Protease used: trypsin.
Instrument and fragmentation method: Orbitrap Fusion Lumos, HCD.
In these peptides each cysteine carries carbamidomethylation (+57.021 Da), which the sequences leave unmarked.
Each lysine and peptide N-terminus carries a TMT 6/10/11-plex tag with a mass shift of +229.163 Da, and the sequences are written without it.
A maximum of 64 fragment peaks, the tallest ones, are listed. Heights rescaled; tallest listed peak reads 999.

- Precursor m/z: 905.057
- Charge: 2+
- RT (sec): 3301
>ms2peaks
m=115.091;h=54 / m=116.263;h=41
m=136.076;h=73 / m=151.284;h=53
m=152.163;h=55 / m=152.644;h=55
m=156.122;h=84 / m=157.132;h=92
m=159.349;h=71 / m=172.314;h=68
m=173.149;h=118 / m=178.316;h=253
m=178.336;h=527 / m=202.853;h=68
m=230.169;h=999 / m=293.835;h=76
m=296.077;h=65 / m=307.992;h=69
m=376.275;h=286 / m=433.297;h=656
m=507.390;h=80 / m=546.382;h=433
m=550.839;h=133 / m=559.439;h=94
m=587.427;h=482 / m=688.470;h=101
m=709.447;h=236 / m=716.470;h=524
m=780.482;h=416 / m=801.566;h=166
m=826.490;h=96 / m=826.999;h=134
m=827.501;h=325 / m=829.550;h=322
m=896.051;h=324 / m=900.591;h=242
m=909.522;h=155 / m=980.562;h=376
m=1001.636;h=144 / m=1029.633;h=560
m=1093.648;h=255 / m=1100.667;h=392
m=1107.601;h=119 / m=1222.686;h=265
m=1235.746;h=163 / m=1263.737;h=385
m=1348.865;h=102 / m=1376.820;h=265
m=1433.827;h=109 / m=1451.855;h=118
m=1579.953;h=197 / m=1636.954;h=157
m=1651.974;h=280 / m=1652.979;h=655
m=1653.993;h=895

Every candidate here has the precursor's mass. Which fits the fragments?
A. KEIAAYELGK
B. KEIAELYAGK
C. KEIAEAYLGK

Answer: C

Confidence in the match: near certain
Matched peaks: 136.08 = imm(Y) | 230.17 = intact tag | 376.28 = y1 | 433.30 = y2 | 546.38 = y3 | 550.84 = b6^2+ | 559.44 = a1 | 587.43 = b1 | 688.47 = a2 | 709.45 = y4 | 716.47 = b2 | 780.48 = y5 | 801.57 = a3 | 829.55 = b3 | 896.05 = parent-H2O^2+ | 900.59 = b4 | 909.52 = y6 | 980.56 = y7 | 1001.64 = a5 | 1029.63 = b5 | 1093.65 = y8 | 1100.67 = b6 | 1222.69 = y9 | 1235.75 = a7 | 1263.74 = b7 | 1376.82 = b8 | 1433.83 = b9